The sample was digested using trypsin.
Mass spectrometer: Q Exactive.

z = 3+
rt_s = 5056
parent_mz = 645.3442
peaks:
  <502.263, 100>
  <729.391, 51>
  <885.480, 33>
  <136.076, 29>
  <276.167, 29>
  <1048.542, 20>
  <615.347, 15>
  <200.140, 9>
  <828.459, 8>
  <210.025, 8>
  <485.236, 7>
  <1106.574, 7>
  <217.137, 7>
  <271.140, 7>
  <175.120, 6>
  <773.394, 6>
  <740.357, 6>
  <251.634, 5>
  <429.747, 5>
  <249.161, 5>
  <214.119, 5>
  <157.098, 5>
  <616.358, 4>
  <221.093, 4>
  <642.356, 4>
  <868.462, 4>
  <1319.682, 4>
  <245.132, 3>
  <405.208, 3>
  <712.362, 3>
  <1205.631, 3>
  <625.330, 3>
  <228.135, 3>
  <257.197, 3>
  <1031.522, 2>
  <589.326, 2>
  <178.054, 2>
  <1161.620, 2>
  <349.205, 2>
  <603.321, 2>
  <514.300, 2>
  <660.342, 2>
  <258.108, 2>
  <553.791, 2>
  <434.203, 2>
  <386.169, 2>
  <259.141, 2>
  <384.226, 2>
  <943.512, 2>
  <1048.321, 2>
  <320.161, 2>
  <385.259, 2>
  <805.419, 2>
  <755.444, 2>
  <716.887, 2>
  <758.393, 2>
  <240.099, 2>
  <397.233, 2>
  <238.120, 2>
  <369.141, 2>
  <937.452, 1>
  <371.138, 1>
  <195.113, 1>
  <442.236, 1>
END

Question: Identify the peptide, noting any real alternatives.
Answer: KKQEQMLYGVNIPETR
Confidence in the match: 99%

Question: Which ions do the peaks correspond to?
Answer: 136.08 -> Y immonium | 157.10 -> int(GV) | 175.12 -> y1 | 200.14 -> int(NI-CO) | 214.12 -> int(VN) | 217.14 -> int(ML-CO) | 221.09 -> int(YG) | 228.14 -> int(NI) | 240.10 -> int(QE-H2O) | 245.13 -> int(ML) | 251.63 -> y4^2+ | 257.20 -> b2 | 258.11 -> int(QE) | 259.14 -> y2-NH3 | 271.14 -> int(GVN) | 276.17 -> y2 | 320.16 -> int(YGV) | 384.23 -> int(GVNI) | 385.26 -> b3 | 386.17 -> int(QEQ) | 405.21 -> y3 | 434.20 -> int(YGVN) | 485.24 -> y4-NH3 | 502.26 -> y4 | 514.30 -> b4 | 553.79 -> b9^2+ | 603.32 -> b10^2+ | 615.35 -> y5 | 625.33 -> b5-NH3 | 642.36 -> b5 | 660.34 -> b11^2+ | 712.36 -> y6-NH3 | 716.89 -> b12^2+ | 729.39 -> y6 | 773.39 -> b6 | 828.46 -> y7 | 868.46 -> b7-H2O | 885.48 -> y8 | 1031.52 -> b8-H2O | 1048.54 -> y9 | 1106.57 -> b9 | 1161.62 -> y10 | 1205.63 -> b10 | 1319.68 -> b11

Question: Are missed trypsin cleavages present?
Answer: Missed cleavages: 2; C-terminal to K1 and K2.

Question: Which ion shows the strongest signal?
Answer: The peak at m/z 502.263 comes from y4, that is, the last 4 residues (PETR), charge 1+.

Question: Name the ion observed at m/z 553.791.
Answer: m/z 553.791 is identified as b9^2+, representing the first 9 residues (KKQEQMLYG), charge 2+.

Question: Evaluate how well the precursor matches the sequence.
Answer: m/z calculated: 645.3437. Resulting error: +0.8 ppm.